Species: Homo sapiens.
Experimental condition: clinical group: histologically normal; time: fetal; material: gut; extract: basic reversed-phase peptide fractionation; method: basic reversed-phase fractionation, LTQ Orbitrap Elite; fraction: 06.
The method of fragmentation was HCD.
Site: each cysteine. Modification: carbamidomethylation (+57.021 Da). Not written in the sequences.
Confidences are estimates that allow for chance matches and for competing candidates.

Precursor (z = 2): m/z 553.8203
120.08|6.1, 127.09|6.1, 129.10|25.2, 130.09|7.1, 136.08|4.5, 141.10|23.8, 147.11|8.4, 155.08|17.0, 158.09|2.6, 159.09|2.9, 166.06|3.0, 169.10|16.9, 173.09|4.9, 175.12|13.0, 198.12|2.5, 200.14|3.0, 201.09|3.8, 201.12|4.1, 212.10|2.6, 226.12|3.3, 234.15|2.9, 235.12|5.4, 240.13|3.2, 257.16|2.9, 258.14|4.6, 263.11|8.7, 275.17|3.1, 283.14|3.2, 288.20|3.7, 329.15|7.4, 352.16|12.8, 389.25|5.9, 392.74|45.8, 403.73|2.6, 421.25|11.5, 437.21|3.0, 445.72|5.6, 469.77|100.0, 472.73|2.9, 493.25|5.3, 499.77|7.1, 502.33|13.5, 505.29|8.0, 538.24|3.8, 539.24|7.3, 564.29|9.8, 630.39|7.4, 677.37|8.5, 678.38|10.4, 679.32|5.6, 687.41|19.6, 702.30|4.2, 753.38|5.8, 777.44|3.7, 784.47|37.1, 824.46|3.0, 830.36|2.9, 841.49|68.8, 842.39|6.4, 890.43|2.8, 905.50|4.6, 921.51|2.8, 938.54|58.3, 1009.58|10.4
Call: PAPGPGQLTLR
Certainty: near certain, 99%
Other possibilities: nothing close
Mods: none | Elemental formula: C49H83N15O14 | Precursor mass error: +1.5 ppm | Matched intensity: 68% | Source protein: Synaptic vesicle membrane protein VAT-1 homolog (VAT1, Q99536) | Position in protein: 72-82 | Taxon: Homo sapiens
Ions assigned:
175.12 → y1 +R
288.20 → y2 +L
389.25 → y3 +T
502.33 → y4 +L
630.39 → y5 +Q
687.41 → y6 +G
784.47 → y7 +P
392.74 → y7(2+)
841.49 → y8 +G
421.25 → y8(2+)
938.54 → y9 +P
469.77 → y9(2+)
1009.58 → y10 +A
505.29 → y10(2+)
169.10 → b2 +PA
158.09 → y1-NH3
824.46 → y8-NH3
921.51 → y9-NH3
141.10 → a2
127.09 → internal-PG-CO
155.08 → internal-PG
212.10 → internal-GPG
226.12 → internal-APG
283.14 → internal-PGQ
437.21 → internal-PGPGQ